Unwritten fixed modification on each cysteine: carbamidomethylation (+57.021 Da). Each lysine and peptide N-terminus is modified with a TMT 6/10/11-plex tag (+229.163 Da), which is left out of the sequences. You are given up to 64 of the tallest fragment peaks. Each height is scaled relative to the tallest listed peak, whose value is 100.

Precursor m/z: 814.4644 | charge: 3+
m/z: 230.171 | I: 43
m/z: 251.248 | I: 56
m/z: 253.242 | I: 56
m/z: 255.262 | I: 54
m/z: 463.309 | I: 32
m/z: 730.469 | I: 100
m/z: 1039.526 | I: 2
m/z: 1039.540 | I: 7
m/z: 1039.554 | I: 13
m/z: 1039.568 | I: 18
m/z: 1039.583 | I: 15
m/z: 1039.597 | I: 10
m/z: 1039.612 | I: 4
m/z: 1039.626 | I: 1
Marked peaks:
230.171  cleaved tag
463.309  y2+
730.469  y5+
1039.568  b8+
Interpretation: RAPSVPSDLSSVGQTPGLSK
Conf.: 60%
Other candidates: none in contention
Precursor neutral mass: 2440.371 Da

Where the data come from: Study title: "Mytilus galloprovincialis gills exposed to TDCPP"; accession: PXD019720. The sample comes from Mytilus galloprovincialis. Digested with trypsin. What were the spectra measured on? LTQ Orbitrap Elite.